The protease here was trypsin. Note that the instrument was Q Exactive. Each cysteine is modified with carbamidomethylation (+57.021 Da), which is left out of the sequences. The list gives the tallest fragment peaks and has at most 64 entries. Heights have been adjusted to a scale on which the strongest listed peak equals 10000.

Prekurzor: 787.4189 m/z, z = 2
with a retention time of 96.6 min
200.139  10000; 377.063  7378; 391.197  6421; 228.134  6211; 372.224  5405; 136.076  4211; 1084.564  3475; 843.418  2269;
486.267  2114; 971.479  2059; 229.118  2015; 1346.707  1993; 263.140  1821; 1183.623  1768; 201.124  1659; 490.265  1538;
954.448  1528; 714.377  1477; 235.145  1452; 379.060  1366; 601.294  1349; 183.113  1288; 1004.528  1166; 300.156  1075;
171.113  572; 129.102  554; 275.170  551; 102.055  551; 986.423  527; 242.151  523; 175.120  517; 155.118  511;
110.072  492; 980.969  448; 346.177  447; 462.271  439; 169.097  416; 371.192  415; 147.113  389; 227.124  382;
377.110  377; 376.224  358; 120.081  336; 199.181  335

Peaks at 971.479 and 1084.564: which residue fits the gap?
The peaks are 113.085 apart, matching leucine or isoleucine (L/I) with residue mass 113.084.

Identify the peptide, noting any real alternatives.
NIYVLQELDNPGAK, probability 90%

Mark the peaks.
imm E = 102.055, y1-H2O = 129.102, imm Y = 136.076, y1 = 147.113, a2 = 200.139, y2-NH3 = 201.124, b2 = 228.134, int LD = 229.118, int YV-CO = 235.145, int LQ = 242.151, int YV = 263.140, y3 = 275.170, int LQE = 371.192, y4 = 372.224, int IYV = 376.224, b3 = 391.197, a4 = 462.271, y5 = 486.267, b4 = 490.265, y6 = 601.294, y7 = 714.377, y8 = 843.418, y9-NH3 = 954.448, y9 = 971.479, y10 = 1084.564, y11 = 1183.623, y12 = 1346.707

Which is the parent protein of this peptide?
X-ray repair cross-complementing protein 6 (XRCC6, P12956), residues 101 to 114.

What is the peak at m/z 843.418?
The signal at m/z 843.418 is annotated y8: the last 8 residues (ELDNPGAK), charge 1+.